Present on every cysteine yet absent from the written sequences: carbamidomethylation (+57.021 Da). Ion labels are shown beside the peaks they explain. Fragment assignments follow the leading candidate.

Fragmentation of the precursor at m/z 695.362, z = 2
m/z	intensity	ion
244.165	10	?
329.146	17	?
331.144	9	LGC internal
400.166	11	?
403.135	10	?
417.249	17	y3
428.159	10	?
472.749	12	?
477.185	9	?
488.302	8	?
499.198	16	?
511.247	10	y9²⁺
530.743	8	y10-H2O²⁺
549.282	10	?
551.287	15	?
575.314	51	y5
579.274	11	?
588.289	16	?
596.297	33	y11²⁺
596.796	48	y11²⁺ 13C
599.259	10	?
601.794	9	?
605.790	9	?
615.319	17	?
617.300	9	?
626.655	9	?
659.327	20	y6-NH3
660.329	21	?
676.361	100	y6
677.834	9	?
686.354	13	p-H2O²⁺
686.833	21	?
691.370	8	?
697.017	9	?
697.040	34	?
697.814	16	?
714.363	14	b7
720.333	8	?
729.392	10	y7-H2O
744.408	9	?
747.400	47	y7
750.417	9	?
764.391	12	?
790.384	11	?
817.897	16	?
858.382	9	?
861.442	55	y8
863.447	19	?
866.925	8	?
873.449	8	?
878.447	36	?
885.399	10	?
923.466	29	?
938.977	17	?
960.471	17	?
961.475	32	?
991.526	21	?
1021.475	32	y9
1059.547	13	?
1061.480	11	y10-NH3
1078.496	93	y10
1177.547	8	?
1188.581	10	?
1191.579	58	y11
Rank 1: VVLGCNATGTELR
Assignment confidence: 0.99
Calculated monoisotopic mass: 1388.7082 Da
Explained intensity: 50%
Bond coverage: 8 of 12
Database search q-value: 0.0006
Precursor neutral mass: 1388.709 Da
Order not fixed by the main ion series: G9-T10, E11-R13
Likely also present: SLEVSEQEAIQR/2 at m/z 694.86, with y7 873.449, y8 960.471, y9 1059.547, y10 1188.581

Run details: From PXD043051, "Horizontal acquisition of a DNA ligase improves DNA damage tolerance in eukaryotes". Organism(s): Adineta vaga. Conditions of this sample: material: whole animal soluble protein extract. Protease: trypsin. MS instrument: timsTOF Pro.